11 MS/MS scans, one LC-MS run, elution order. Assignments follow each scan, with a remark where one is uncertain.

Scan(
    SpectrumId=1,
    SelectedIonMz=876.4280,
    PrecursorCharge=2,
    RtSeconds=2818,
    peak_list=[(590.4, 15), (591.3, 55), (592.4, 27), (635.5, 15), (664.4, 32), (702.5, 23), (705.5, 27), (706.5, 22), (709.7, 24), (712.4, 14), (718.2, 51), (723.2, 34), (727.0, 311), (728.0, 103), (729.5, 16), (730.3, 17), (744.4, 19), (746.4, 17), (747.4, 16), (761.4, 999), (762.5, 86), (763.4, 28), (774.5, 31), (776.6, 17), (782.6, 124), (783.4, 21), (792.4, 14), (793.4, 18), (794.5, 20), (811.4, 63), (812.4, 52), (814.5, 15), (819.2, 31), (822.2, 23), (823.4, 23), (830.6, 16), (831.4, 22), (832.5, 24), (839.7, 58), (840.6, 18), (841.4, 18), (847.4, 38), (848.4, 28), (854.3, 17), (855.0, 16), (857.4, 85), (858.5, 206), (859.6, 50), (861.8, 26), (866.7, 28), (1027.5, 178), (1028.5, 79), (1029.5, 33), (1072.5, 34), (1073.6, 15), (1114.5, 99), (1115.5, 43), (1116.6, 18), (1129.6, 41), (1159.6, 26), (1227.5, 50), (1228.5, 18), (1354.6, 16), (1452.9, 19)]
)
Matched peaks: 591.3 is y5 | 592.4 is y5 isotope | 705.5 is b7-H2O | 723.2 is b7 | 727.0 is y13++ | 782.6 is y14-H2O++ | 1027.5 is y9 | 1028.5 is y9 isotope | 1114.5 is y10 | 1115.5 is y10 isotope | 1159.6 is b11 | 1227.5 is y11 | 1228.5 is y11 isotope
Potential peptides: {"APEPQLSPHSDTSEVR picked at isotope +2": "almost certain, 99%"}

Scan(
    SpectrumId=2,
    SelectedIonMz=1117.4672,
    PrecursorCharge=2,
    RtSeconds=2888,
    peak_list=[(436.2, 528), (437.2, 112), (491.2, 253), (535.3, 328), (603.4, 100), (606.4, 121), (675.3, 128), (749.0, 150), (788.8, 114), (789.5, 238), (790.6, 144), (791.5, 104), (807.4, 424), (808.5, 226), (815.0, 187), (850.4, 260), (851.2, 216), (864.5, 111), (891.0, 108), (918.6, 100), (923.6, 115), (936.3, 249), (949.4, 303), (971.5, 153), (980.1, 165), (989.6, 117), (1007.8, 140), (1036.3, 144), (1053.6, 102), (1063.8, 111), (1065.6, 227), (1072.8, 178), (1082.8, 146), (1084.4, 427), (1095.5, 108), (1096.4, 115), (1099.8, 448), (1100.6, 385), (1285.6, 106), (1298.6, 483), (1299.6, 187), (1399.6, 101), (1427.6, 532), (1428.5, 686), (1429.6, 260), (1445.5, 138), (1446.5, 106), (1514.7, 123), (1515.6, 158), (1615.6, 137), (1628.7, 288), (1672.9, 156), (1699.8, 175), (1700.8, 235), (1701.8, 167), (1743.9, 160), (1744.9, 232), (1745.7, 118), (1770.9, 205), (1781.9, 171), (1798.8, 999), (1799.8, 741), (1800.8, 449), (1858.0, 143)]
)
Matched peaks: 436.2 is y3 | 437.2 is y3 isotope | 491.2 is b3 | 535.3 is y4 | 606.4 is y5 | 675.3 is b5 | 789.5 is b6 | 790.6 is b6 isotope | 807.4 is y7 | 808.5 is y7 isotope | 815.0 is b13++ or y14-H2O++ | 936.3 is y8 | 949.4 is b7 | 980.1 is b16++ | 1007.8 is y17++ | 1065.6 is y9 | 1084.4 is a8 | 1095.5 is b8-NH3 | 1285.6 is y11 | 1298.6 is b10 | 1299.6 is b10 isotope | 1399.6 is a11 | 1427.6 is b11 | 1445.5 is y12 | 1446.5 is y12 isotope | 1514.7 is b12 | 1628.7 is b13 | 1699.8 is b14 | 1743.9 is y15 | 1781.9 is b15-NH3 | 1798.8 is b15 | 1799.8 is b15 isotope | 1858.0 is y16
Potential peptides: {"(cam)-YRNPSNC(cam)YGEESNAVC(cam)EK": "highly likely, 85%"}

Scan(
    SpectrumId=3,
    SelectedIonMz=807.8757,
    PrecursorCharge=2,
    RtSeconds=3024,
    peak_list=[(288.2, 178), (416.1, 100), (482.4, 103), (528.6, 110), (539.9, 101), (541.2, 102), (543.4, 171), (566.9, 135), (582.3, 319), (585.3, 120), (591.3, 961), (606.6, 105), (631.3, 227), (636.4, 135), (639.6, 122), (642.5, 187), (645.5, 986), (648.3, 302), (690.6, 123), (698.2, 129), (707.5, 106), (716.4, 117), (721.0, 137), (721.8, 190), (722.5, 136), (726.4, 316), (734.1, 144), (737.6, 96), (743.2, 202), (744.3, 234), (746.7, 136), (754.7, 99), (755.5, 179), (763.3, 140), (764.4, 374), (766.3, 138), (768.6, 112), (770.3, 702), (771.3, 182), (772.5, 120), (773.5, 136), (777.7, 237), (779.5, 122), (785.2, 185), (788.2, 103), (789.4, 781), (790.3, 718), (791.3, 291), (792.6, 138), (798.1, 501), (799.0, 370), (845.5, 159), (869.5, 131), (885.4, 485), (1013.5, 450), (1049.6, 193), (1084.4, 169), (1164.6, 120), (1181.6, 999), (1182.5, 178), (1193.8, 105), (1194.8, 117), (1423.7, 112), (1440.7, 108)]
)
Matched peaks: 288.2 is y2 | 416.1 is b4-H2O | 482.4 is y3 | 585.3 is b6-NH3 | 591.3 is y9++ | 642.5 is y4 | 648.3 is y10++ | 721.0 is b12++ | 770.3 is y5 | 771.3 is y5 isotope | 845.5 is b8 | 885.4 is y6 | 1013.5 is y7 | 1084.4 is y8 | 1164.6 is y9-NH3 | 1181.6 is y9 | 1182.5 is y9 isotope | 1423.7 is b12-NH3 | 1440.7 is b12
Potential peptides: {"ATFNPAQDQC(cam)H(cam)IR": "highly likely, 90%"}

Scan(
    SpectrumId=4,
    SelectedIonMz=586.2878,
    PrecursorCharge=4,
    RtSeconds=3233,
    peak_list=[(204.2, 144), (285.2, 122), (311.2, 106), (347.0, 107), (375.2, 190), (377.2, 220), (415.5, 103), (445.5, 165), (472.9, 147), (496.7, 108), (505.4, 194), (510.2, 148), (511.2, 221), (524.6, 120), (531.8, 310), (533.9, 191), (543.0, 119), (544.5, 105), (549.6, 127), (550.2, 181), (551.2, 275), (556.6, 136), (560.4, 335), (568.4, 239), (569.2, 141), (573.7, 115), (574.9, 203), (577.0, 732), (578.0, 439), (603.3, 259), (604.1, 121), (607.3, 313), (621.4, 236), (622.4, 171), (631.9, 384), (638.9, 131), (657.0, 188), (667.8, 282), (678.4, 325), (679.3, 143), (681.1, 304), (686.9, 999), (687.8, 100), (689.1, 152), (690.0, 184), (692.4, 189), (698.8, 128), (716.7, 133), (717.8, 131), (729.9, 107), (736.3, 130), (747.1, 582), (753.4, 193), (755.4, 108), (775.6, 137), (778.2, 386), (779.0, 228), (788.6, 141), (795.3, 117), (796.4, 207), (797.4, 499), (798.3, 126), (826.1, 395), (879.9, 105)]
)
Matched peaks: no assignments
Potential peptides: no peptide assigned

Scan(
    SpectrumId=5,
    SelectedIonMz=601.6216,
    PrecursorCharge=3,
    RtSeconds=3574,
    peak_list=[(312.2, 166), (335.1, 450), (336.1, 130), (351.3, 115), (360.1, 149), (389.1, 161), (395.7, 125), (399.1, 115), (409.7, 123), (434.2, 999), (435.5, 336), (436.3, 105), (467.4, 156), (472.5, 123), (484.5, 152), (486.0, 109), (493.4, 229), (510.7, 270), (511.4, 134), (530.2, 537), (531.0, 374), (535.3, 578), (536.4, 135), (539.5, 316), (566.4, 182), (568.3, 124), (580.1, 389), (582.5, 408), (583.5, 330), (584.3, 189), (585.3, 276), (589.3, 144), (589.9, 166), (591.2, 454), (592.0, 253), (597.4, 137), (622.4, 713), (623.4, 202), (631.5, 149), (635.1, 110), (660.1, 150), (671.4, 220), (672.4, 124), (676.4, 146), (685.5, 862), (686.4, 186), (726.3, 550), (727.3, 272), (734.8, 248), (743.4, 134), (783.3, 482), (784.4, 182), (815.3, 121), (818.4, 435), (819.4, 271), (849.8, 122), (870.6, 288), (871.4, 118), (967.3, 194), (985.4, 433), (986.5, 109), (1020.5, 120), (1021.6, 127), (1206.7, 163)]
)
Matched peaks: 335.1 is y2 | 409.7 is b7++ | 434.2 is y3 | 435.5 is y7++ | 467.4 is b8++ | 493.4 is y8++ | 510.7 is b9++ | 530.2 is b10-H2O++ | 535.3 is b4 | 536.4 is b4 isotope | 539.5 is b10++ | 591.2 is y10++ | 597.4 is y4 | 622.4 is b5 | 623.4 is b5 isotope | 635.1 is y11++ | 685.5 is b12++ | 726.3 is y5 | 727.3 is y5 isotope | 734.8 is b13++ | 783.3 is y6 | 784.4 is y6 isotope | 818.4 is b7 | 819.4 is b7 isotope | 985.4 is y8 | 986.5 is y8 isotope | 1020.5 is b9 | 1206.7 is b11
Potential peptides: {"(cam)-LHQVSPVDSGEYVC(cam)R": "about even, 45%", "LH(cam)QVSPVDSGEYVC(cam)R": "less likely, 25%"}
These differ only in where the modification sits.

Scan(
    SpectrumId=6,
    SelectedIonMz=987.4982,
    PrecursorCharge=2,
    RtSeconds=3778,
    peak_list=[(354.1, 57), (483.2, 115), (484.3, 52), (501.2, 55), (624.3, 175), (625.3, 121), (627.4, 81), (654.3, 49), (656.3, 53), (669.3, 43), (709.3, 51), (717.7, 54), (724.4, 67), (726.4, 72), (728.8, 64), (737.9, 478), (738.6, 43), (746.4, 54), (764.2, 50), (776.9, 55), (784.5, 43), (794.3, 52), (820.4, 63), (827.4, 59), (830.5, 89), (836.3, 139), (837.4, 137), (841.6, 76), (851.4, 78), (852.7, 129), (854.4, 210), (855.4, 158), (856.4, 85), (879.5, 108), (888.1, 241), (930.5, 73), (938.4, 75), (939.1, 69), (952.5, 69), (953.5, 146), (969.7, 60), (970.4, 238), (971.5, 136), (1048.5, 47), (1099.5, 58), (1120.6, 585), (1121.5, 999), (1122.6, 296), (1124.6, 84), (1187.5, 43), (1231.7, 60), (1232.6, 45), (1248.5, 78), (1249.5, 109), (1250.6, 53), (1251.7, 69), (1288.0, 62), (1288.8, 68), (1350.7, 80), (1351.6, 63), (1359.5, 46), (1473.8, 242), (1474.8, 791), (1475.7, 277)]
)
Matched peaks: 483.2 is b5-H2O | 501.2 is b5 | 624.3 is y6 | 709.3 is b7-NH3 | 726.4 is b7 | 794.3 is y8 | 836.3 is b8-H2O | 851.4 is y9 | 854.4 is b8 | 952.5 is y10 | 1120.6 is y12 | 1231.7 is y13-NH3 | 1232.6 is y13-NH3 isotope | 1251.7 is b13 | 1350.7 is b14 | 1351.6 is b14 isotope | 1473.8 is y15
Potential peptides: {"VTN(deam)GQPQQPATGAVSGGYIK": "about even, 55%", "VTNGQPQ(deam)QPATGAVSGGYIK": "less likely, 20%", "VTNGQPQQ(deam)PATGAVSGGYIK": "less likely, 10%"}
These differ only in where the modification sits.

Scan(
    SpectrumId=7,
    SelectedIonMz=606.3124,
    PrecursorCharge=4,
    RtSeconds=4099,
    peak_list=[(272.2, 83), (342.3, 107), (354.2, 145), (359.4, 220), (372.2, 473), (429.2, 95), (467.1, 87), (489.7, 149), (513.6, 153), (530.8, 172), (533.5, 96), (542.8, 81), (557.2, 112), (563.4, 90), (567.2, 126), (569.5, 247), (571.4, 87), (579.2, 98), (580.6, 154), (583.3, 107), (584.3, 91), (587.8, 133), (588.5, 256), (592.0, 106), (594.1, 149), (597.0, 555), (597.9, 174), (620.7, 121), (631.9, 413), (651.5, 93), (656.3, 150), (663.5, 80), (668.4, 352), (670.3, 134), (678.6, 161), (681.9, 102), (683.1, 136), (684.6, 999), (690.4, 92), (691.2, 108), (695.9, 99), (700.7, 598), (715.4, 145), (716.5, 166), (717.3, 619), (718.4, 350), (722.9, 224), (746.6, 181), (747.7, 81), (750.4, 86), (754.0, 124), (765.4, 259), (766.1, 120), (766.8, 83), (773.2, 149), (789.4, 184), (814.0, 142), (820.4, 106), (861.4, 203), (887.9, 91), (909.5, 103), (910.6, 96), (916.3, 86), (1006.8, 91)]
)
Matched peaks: 354.2 is b4-H2O | 359.4 is y6++ | 372.2 is b4 | 429.2 is b5 | 563.4 is y4 | 631.9 is y11++ | 681.9 is b13++ | 684.6 is y18+++ | 700.7 is y12++ | 717.3 is y6 | 718.4 is y6 isotope | 789.4 is b15++ | 814.0 is y14++ | 916.3 is y16++
Potential peptides: {"KGAN(deam)GYGFNLHSDKSKPGQFIR": "highly likely, 90%"}

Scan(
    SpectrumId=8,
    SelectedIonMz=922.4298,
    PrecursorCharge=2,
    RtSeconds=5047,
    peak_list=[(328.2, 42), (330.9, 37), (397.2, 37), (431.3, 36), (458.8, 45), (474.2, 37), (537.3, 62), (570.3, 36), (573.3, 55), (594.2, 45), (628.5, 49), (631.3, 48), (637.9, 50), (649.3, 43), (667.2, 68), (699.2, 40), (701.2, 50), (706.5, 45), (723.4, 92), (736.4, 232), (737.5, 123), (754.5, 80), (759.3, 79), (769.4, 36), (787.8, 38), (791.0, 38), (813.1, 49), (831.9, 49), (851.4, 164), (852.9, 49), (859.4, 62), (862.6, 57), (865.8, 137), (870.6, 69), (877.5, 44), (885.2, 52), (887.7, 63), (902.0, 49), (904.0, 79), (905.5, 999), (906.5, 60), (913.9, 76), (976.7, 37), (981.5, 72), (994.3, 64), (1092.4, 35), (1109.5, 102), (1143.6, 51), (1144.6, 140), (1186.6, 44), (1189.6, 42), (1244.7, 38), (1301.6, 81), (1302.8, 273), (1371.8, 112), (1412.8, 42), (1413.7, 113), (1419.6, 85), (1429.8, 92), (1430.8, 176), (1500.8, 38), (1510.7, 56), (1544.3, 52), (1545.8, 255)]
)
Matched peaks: 328.2 is y3-NH3 | 397.2 is b3-H2O | 474.2 is y4 | 573.3 is y5 | 701.2 is b6 | 736.4 is y6 | 737.5 is y6 isotope | 851.4 is y7 | 1143.6 is y9 | 1244.7 is y10 | 1301.6 is y11 | 1412.8 is y12-NH3 | 1429.8 is y12
Potential peptides: {"(cam)-NKDQGTYEDYVEGLR": "about even, 50%", "NK(cam)DQGTYEDYVEGLR": "less likely, 20%", "NKD(cam)QGTYEDYVEGLR": "less likely, 5%"}
These differ only in where the modification sits.

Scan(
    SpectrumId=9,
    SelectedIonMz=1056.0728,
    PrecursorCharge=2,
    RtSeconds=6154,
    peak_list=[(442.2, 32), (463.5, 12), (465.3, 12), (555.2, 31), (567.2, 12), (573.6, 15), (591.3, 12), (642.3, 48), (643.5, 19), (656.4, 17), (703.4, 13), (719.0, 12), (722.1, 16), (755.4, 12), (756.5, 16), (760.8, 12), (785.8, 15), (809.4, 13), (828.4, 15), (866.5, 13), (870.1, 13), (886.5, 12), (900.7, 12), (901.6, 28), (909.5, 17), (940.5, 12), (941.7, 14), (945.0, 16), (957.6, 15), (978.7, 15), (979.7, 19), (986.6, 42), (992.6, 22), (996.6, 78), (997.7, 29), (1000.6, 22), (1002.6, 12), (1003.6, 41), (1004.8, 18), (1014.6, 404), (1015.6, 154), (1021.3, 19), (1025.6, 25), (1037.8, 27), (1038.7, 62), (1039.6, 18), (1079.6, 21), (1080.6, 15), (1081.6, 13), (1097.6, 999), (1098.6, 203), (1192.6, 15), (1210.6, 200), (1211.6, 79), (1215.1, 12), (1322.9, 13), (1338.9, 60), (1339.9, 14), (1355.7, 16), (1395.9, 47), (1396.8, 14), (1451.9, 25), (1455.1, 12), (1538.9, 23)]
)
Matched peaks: 442.2 is b4-H2O | 555.2 is b5-H2O | 642.3 is b6-H2O | 901.6 is b8 | 986.6 is a9 | 996.6 is b9-H2O | 1000.6 is y9 | 1014.6 is b9 | 1015.6 is b9 isotope | 1079.6 is y10-H2O | 1097.6 is y10 | 1098.6 is y10 isotope | 1210.6 is y11 | 1211.6 is y11 isotope | 1338.9 is y12 | 1339.9 is y12 isotope | 1451.9 is y13 | 1538.9 is y14
Potential peptides: {"(cam)-VSESLSLKLPPNVVEESAR": "about even, 55%", "VSE(cam)SLSLKLPPNVVEESAR": "less likely, 10%"}
These differ only in where the modification sits.

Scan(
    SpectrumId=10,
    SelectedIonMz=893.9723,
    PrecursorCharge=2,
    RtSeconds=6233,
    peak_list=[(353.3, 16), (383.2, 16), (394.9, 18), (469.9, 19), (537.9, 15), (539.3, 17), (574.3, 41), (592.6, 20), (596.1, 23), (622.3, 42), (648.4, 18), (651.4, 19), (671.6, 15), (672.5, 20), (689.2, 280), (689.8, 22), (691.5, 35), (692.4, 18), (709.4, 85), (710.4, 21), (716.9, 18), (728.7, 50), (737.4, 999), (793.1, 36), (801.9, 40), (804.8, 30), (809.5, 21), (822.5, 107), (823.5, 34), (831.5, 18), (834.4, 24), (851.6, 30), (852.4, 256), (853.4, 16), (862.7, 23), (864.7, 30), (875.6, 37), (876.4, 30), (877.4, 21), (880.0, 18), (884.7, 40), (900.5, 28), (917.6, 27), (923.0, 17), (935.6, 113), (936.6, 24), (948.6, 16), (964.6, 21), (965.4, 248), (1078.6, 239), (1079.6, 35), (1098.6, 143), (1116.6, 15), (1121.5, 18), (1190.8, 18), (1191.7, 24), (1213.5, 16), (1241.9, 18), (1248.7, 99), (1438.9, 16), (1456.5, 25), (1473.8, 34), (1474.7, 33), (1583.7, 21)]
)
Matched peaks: 539.3 is b5 | 574.3 is y6 | 689.2 is y7 or y13++ | 691.5 is b7-H2O | 709.4 is b7 | 710.4 is b7 isotope | 737.4 is y14++ | 801.9 is y15++ | 822.5 is b8 | 823.5 is b8 isotope | 834.4 is y8-H2O | 852.4 is y8 | 853.4 is y8 isotope | 917.6 is b9-H2O | 935.6 is b9 | 936.6 is b9 isotope | 965.4 is y9 | 1078.6 is y10 | 1079.6 is y10 isotope | 1098.6 is b10 | 1191.7 is y11 | 1248.7 is y12 | 1473.8 is y14 | 1474.7 is y14 isotope | 1583.7 is b15
Potential peptides: {"ALEPQGLLLYN(deam)GNAQGK": "almost certain, 98%"}

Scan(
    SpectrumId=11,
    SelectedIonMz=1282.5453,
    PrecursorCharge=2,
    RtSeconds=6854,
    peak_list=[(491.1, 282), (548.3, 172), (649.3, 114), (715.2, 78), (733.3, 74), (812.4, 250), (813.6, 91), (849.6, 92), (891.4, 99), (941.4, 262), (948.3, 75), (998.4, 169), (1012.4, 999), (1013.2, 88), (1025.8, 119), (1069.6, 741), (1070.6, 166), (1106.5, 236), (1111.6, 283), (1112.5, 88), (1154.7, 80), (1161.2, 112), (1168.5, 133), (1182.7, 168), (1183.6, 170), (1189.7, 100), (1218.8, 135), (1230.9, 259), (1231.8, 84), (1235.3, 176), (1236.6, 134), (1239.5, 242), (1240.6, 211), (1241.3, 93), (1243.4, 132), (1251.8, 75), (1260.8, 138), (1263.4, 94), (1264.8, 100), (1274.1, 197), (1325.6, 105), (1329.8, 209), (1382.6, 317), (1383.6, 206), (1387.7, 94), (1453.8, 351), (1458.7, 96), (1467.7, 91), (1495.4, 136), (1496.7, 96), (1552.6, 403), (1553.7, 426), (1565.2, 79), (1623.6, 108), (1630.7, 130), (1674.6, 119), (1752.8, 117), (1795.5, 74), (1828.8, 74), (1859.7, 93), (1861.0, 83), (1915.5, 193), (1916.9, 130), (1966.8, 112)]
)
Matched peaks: 491.1 is y4 | 649.3 is y6 | 733.3 is a5 | 812.4 is y7 | 813.6 is y7 isotope | 941.4 is y8 | 1012.4 is y9 | 1106.5 is b8 | 1111.6 is y10 | 1112.5 is y10 isotope | 1182.7 is y11 | 1235.3 is b9 | 1329.8 is y12 | 1382.6 is b10 | 1383.6 is b10 isotope | 1453.8 is b11 | 1458.7 is y13 | 1552.6 is b12 | 1553.7 is b12 isotope | 1623.6 is b13 | 1674.6 is y15 | 1752.8 is b14 | 1966.8 is y17
Potential peptides: {"(cam)-VYDYYETDEFAVAEYSAPC(cam)SK": "more likely than not, 70%"}

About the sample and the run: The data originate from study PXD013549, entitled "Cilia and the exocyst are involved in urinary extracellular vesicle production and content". Sample species: Canis lupus familiaris. Experimental condition: strain: MDCK; material: extracellular vesicles from conditioned medium; medium: MEM with 5% exosome-depleted FBS; extract: ultracentrifugation pellet, tryptic digest. Enzyme: trypsin. Instrument | LTQ Orbitrap Elite. Fragment tolerance: 0.5 m/z.